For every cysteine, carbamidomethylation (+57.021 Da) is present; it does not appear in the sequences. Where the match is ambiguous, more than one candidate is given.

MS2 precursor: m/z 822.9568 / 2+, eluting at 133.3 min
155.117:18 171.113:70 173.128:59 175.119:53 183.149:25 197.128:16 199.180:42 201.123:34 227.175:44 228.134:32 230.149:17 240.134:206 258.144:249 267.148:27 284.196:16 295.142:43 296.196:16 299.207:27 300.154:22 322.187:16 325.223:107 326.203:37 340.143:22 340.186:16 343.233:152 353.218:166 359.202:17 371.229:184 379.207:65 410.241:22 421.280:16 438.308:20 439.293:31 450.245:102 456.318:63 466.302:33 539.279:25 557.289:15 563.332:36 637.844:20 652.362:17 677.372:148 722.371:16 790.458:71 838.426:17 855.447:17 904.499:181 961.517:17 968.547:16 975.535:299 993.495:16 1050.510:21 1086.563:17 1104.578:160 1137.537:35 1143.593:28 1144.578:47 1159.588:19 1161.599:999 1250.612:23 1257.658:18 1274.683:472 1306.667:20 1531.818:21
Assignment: IGSILGEANINIAGFR
Confidence in the match: very strong
PTMs: none | Error: -0.3 ppm | Cleavages seen: 15 of 15 | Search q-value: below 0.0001 | Protein match: D-3-phosphoglycerate dehydrogenase (serA, O67741) | Protein positions: 476-491 | Organism: Aquifex aeolicus | Measured neutral mass: 1643.899 Da | Stretches of unproven order: none
Marked peaks:
155.117 18 unknown
171.113 70 b2
173.128 59 int(SI-CO)
175.119 53 y1
183.149 25 unknown
197.128 16 unknown
199.180 42 int(IL-CO)
201.123 34 int(SI)
227.175 44 int(IL)
228.134 32 int(NI)
230.149 17 a3
240.134 206 b3-H2O
258.144 249 b3
267.148 27 unknown
284.196 16 int(ILG)
295.142 43 unknown
296.196 16 unknown
299.207 27 unknown
300.154 22 int(LGE)
322.187 16 y2
325.223 107 unknown
326.203 37 unknown
340.143 22 unknown
340.186 16 unknown
343.233 152 a4
353.218 166 b4-H2O
359.202 17 unknown
371.229 184 b4
379.207 65 y3
410.241 22 unknown
421.280 16 unknown
438.308 20 unknown
439.293 31 unknown
450.245 102 y4
456.318 63 unknown
466.302 33 b5-H2O
539.279 25 unknown
557.289 15 unknown
563.332 36 y5
637.844 20 y12(2+)
652.362 17 b7-H2O
677.372 148 y6
722.371 16 unknown
790.458 71 y7
838.426 17 b9-NH3
855.447 17 unknown
904.499 181 y8
961.517 17 unknown
968.547 16 b10
975.535 299 y9
993.495 16 unknown
1050.510 21 unknown
1086.563 17 y10-H2O
1104.578 160 y10
1137.537 35 unknown
1143.593 28 y11-H2O
1144.578 47 y11-NH3
1159.588 19 unknown
1161.599 999 y11
1250.612 23 unknown
1257.658 18 y12-NH3
1274.683 472 y12
1306.667 20 unknown
1531.818 21 y15

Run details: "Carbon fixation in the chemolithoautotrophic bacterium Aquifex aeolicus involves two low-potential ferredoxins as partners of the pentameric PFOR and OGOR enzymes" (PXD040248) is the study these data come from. Species: Aquifex aeolicus. The sample: strain: VF5; material: cells; medium: SME mineral medium with thiosulfate under H2/CO2; time: late exponential phase; extract: total protein extract (5% SDS), S-Trap digestion. The protease here was trypsin. Instrument: Q Exactive, HCD.